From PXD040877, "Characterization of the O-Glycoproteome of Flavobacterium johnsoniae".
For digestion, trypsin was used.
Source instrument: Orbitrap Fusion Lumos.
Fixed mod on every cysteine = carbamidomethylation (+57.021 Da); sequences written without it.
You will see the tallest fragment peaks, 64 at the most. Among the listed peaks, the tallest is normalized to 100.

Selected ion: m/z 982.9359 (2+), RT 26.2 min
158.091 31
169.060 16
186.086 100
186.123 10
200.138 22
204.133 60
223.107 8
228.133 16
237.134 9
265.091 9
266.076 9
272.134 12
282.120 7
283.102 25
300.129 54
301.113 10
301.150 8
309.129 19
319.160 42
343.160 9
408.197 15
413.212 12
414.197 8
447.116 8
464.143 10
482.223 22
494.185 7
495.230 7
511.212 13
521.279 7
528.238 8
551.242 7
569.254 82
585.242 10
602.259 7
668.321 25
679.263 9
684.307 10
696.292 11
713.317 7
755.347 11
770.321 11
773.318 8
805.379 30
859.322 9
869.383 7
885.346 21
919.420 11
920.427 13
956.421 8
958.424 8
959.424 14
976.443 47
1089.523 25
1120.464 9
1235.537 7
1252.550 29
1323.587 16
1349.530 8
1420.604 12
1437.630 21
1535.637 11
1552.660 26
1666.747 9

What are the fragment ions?
158.09: a2
169.06: b2-NH3
186.09: b2
186.12: y2-H2O
200.14: int. NL-CO
204.13: y2
228.13: int. NL
237.13: int. HV
272.13: a3
282.12: b3-H2O
283.10: b3-NH3
300.13: b3
301.11: int. DNA
301.15: y3-H2O
309.13: int. GNH
319.16: y3
343.16: int. NLD
408.20: int. GNHV
413.21: b4
414.20: int. ANLD
464.14: int. DNAM(+31.99)
482.22: y4
511.21: b5-NH3
528.24: b5
551.24: y5-H2O
569.25: y5
668.32: y6
696.29: b7-NH3
713.32: b7
805.38: y7
859.32: b8-NH3
919.42: y8
920.43: y8 iso1
958.42: y9-H2O
959.42: y9-NH3
976.44: y9
1089.52: y10
1235.54: y11-NH3
1252.55: y11
1323.59: y12
1420.60: y13-NH3
1437.63: y13
1535.64: y14-NH3
1552.66: y14

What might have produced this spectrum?
NANLDNAM(+31.99)IGNHVSYDGK
Certainty: 0.90

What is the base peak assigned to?
m/z 186.086 is assigned as b2, that is, the first 2 residues (NA), charge 1+.

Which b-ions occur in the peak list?
b2, b3, b4, b5 and b7.

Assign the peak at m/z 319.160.
It is y3 at m/z 319.160: the last 3 residues (DGK), charge 1+.